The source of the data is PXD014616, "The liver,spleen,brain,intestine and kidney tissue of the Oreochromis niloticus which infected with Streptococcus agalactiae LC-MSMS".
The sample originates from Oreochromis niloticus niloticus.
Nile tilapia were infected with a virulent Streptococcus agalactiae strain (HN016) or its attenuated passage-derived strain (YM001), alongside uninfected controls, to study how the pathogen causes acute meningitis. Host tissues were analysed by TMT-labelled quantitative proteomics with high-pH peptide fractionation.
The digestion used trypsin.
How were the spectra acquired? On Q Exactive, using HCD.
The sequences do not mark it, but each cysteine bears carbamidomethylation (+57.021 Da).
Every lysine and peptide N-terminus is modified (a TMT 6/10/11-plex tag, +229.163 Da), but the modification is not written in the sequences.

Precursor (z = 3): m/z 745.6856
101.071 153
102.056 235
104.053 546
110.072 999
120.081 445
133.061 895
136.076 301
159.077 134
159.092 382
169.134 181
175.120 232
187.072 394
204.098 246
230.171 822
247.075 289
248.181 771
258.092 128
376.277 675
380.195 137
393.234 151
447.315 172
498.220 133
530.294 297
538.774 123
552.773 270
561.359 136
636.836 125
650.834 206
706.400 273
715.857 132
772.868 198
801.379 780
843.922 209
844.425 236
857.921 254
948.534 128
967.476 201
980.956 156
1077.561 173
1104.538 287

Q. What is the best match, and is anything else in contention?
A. {"FTLDCTHPVEDGIMDAAN": 0.90}

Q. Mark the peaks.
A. 102.056 immonium E, 104.053 immonium M, 110.072 immonium H, 120.081 immonium F, 133.061 y1, 187.072 y2-NH3, 204.098 y2, 230.171 tag ion, 247.075 internal-MD, 498.220 internal-PVEDG, 552.773 b7++, 650.834 b9++, 706.400 b4, 772.868 b11++, 801.379 b12++, 857.921 b13++, 967.476 b6, 980.956 b15++, 1104.538 b7

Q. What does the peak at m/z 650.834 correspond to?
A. The ion b9++ accounts for m/z 650.834: the first 9 residues (FTLDCTHPV), charge 2+.